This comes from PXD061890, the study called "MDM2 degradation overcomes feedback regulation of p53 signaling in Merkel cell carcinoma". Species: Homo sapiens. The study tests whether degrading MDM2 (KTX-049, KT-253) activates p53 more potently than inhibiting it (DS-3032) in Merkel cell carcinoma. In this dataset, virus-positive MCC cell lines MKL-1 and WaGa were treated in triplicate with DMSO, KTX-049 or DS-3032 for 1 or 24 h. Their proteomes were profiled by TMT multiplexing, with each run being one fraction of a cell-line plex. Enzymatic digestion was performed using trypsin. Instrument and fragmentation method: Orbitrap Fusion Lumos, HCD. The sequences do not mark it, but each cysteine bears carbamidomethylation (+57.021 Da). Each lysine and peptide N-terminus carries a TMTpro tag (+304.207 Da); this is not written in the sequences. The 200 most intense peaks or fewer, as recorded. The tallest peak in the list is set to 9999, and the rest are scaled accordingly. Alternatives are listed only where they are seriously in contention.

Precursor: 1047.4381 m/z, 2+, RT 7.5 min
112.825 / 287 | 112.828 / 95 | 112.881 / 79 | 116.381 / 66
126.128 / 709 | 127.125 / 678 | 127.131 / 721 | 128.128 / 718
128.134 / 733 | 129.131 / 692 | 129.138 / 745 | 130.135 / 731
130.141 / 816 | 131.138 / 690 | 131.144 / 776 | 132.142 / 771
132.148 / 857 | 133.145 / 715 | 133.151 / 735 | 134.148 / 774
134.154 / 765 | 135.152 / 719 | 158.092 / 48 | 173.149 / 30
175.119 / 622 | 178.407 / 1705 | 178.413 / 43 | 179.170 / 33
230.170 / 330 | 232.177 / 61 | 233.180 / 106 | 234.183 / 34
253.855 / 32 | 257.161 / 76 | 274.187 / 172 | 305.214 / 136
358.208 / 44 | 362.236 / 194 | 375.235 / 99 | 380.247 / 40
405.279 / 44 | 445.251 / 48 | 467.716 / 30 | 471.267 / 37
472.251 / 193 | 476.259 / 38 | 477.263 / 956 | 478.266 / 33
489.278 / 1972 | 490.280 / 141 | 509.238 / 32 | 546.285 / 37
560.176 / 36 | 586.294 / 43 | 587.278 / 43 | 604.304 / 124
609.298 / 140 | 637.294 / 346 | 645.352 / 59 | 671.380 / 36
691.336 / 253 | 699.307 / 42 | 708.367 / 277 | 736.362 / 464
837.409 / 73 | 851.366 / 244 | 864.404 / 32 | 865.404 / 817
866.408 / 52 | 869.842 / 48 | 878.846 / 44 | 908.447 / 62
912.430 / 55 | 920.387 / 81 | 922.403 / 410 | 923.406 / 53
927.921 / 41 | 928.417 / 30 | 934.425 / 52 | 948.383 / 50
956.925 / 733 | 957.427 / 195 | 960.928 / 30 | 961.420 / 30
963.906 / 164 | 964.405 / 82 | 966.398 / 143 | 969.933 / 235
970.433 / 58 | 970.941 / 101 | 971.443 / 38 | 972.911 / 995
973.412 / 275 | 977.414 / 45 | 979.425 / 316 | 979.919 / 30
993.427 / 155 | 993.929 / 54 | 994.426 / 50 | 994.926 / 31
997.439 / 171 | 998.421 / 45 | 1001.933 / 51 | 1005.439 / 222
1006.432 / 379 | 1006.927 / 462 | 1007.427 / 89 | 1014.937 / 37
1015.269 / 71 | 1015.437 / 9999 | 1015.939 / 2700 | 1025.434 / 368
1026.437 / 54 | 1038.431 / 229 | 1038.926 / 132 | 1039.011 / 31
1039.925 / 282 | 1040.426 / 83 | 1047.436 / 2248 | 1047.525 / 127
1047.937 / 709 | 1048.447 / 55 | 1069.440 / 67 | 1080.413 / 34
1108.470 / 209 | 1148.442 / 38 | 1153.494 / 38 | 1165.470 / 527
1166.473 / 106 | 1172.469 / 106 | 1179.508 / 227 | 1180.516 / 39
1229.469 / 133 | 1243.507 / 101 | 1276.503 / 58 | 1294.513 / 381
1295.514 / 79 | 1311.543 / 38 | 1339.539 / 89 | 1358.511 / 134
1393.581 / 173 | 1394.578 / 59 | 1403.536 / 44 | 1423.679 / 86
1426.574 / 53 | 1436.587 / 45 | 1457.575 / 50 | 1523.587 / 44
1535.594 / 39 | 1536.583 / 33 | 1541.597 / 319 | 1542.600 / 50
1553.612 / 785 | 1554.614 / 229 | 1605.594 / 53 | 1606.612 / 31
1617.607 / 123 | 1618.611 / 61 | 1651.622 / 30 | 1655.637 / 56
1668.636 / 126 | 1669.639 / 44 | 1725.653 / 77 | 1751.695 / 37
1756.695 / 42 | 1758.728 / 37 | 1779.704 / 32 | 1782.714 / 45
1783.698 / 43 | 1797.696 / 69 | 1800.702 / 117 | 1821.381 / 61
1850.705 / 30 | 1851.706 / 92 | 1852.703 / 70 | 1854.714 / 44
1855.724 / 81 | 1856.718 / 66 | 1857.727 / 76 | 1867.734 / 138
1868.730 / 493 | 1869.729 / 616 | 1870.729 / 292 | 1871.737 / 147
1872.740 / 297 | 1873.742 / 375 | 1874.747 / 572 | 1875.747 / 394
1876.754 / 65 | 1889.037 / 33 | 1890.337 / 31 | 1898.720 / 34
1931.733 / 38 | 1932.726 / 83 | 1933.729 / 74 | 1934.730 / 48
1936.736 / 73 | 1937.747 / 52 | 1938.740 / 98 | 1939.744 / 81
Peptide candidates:
#1 GDCVECM[+15.9949]ACSDNTVR, 0.99
Formula: C73[13C]7H133N23[15N]2O32S4 | Monoisotopic mass: 2092.8607 Da | Precursor error: +0.5 ppm | Explained intensity: 74% | Bonds covered: 14 of 14 | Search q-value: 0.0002 | Order not fixed by the main ion series: none
What each peak is:
175.119	y1
274.187	y2
375.235	y3
489.278	y4
604.304	y5
691.336	y6
851.366	y7
922.403	y8
1069.440	y9
1229.469	y10
1358.511	y11
1457.575	y12
1617.607	y13
362.236	b1
477.263	b2
637.294	b3
736.362	b4
865.404	b5
1025.434	b6
1172.469	b7
1243.507	b8
1403.536	b9
1605.594	b11
158.092	y1-17
257.161	y2-17
358.208	y3-17
471.267	y4-18
472.251	y4-17
586.294	y5-18
587.278	y5-17
1005.439	y9-64
1165.470	y10-64
1294.513	y11-64
1393.581	y12-64
1553.612	y13-64
1668.636	y14-64
1108.470	b7-64
1179.508	b8-64
1339.539	b9-64
1426.574	b10-64
1541.597	b11-64
1655.637	b12-64
1756.695	b13-64
609.298	a3
708.367	a4
837.409	a5
997.439	a6
1015.437	p-64^2+
1038.431	p-18^2+
1047.436	p^2+
305.214	intact tag
126.128	reporter ion
127.125	reporter ion
127.131	reporter ion
128.128	reporter ion
128.134	reporter ion
129.131	reporter ion
129.138	reporter ion
130.135	reporter ion
130.141	reporter ion
131.138	reporter ion
131.144	reporter ion
132.142	reporter ion
132.148	reporter ion
133.145	reporter ion
133.151	reporter ion
134.148	reporter ion
134.154	reporter ion
135.152	reporter ion
478.266	b2 isotope
490.280	y4 isotope
866.408	b5 isotope
923.406	y8 isotope
1015.939	p-64^2+ isotope
1026.437	b6 isotope
1038.926	p-18^2+ isotope
1047.937	p^2+ isotope
1048.447	p^2+ 2nd isotope
1166.473	y10-64 isotope
1180.516	b8-64 isotope
1295.514	y11-64 isotope
1394.578	y12-64 isotope
1542.600	b11-64 isotope
1554.614	y13-64 isotope
1618.611	y13 isotope
1669.639	y14-64 isotope